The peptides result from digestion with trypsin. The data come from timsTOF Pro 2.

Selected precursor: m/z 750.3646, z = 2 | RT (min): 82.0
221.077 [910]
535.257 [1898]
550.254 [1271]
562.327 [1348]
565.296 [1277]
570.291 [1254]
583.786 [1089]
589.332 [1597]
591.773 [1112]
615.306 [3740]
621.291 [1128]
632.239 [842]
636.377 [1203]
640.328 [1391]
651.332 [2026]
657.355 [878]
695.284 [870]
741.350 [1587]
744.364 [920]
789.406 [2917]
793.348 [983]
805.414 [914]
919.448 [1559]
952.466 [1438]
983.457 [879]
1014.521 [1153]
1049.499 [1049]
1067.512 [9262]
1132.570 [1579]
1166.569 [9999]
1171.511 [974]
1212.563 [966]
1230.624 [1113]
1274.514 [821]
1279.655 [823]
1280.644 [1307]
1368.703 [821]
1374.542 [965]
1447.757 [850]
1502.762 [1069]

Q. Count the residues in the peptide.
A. 13 amino acid residues.

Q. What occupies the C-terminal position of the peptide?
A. Aspartate, i.e. D.

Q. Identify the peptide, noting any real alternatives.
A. FKEIAEAYDVLSD (prob. 0.99)

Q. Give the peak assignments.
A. {"221.077": "y2", "589.332": "b5", "789.406": "b7", "952.466": "b8", "1067.512": "b9", "1166.569": "b10", "583.786": "b10++", "1279.655": "b11", "640.328": "b11++", "1049.499": "b9-H2O", "741.350": "parent-H2O++"}

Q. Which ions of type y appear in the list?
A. y2.

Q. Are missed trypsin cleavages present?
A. 1 found, after K2.

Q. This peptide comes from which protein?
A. DnaJ homolog subfamily B member 1 (DNAJB1, P25685), residues 45 to 57 (other genes whose proteins hold it: 1).